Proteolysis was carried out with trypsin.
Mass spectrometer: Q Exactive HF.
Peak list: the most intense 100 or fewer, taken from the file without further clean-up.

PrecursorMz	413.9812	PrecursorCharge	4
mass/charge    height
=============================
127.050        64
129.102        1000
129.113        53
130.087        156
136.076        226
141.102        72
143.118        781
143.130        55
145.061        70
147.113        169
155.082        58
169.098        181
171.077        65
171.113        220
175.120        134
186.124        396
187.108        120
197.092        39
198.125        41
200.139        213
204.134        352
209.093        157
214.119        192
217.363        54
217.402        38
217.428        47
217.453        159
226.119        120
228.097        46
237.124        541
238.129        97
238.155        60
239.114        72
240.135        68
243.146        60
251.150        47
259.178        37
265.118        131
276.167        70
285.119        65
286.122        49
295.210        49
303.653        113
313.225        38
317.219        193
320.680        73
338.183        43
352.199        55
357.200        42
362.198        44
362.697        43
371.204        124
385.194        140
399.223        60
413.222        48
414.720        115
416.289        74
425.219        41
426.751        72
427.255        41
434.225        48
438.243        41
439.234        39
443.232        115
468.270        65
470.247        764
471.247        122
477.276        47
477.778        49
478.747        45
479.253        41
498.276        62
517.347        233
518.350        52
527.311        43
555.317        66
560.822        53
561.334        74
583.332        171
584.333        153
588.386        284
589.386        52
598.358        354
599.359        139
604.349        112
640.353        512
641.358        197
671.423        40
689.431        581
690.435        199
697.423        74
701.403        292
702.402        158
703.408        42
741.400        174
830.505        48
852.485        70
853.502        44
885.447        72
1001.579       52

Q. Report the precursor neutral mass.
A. Take the m/z, subtract 1.00728, multiply what remains by 4, and you get 1651.896 Da.

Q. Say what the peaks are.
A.
- y1 +R, 175.120
- y2 +T, 276.167
- y4 +GH, 470.247
- y5 +I, 583.332
- y6 +G, 640.353
- y6^2, 320.680
- y6^3, 214.119
- y7 +T, 741.400
- y7^2, 371.204
- y9 +GS, 885.447
- y9^2, 443.232
- y10^2 +A, 478.747
- b2 +AK, 200.139
- b3 +I, 313.225
- b6 +GID, 598.358
- b7 +V, 697.423
- y7-H2O^2, 362.198
- y9-H2O^2, 434.225
- b3-H2O, 295.210
- b11-H2O^2, 498.276
- internal-IGID, 399.223
- R immonium, 129.113
- y4+i, 471.247
- y10^2+i, 479.253
- b6+i, 599.359
- y6+i, 641.358

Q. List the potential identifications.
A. {"AKIGIDVAGSTGIGHTR": "secure"}
Apparently also in the isolation window: AVNKVNVSLHTAKPGMVIGK, 5+, precursor 413.44. Ions: y1 147.113, b2 171.113, y2 204.134, y3 317.219, y4 416.289, y6 604.349, y7 701.403, y10 1001.579